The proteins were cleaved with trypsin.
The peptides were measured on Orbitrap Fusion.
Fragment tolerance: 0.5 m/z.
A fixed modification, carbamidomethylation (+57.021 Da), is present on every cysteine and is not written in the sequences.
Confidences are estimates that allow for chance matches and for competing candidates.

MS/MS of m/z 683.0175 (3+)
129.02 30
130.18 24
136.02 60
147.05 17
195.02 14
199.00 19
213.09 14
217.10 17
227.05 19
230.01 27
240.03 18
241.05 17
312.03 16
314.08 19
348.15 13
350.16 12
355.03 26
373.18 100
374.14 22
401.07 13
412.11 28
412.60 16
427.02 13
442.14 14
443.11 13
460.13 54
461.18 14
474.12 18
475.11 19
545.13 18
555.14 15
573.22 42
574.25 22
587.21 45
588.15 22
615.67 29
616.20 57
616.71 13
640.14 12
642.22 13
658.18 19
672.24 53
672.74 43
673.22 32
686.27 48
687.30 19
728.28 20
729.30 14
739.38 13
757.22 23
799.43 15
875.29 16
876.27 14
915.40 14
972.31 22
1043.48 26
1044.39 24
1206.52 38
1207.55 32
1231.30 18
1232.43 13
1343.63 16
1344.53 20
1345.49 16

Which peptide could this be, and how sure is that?
* QEAYLVHYEDLILSPEK (prob. 0.99)

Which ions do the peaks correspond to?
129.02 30 y1-H2O
130.18 24 unknown
136.02 60 Imm-Y
147.05 17 y1
195.02 14 unknown
199.00 19 unknown
213.09 14 unknown
217.10 17 unknown
227.05 19 unknown
230.01 27 a2
240.03 18 b2-H2O
241.05 17 unknown
312.03 16 b3-NH3
314.08 19 unknown
348.15 13 unknown
350.16 12 unknown
355.03 26 unknown
373.18 100 y3
374.14 22 y3 isotope
401.07 13 unknown
412.11 28 unknown
412.60 16 unknown
427.02 13 unknown
442.14 14 y4-H2O
443.11 13 unknown
460.13 54 y4
461.18 14 y4 isotope
474.12 18 b4-H2O
475.11 19 b4-NH3
545.13 18 unknown
555.14 15 unknown
573.22 42 y5
574.25 22 unknown
587.21 45 b5-H2O
588.15 22 unknown
615.67 29 b10-H2O++
616.20 57 unknown
616.71 13 unknown
640.14 12 unknown
642.22 13 unknown
658.18 19 unknown
672.24 53 y11++
672.74 43 unknown
673.22 32 unknown
686.27 48 y6
687.30 19 y6 isotope
728.28 20 unknown
729.30 14 unknown
739.38 13 unknown
757.22 23 unknown
799.43 15 y7
875.29 16 unknown
876.27 14 unknown
915.40 14 unknown
972.31 22 unknown
1043.48 26 y9
1044.39 24 unknown
1206.52 38 y10
1207.55 32 y10 isotope
1231.30 18 unknown
1232.43 13 unknown
1343.63 16 y11
1344.53 20 b11-NH3
1345.49 16 b11-NH3 isotope

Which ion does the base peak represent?
m/z 373.18 represents y3, namely the last 3 residues (PEK), charge 1+.

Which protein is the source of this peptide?
Sulfotransferase (Tery_1481, Q115Q4), residues 335 to 351.

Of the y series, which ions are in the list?
y1, y3, y4, y5, y6, y7, y9, y10 and y11.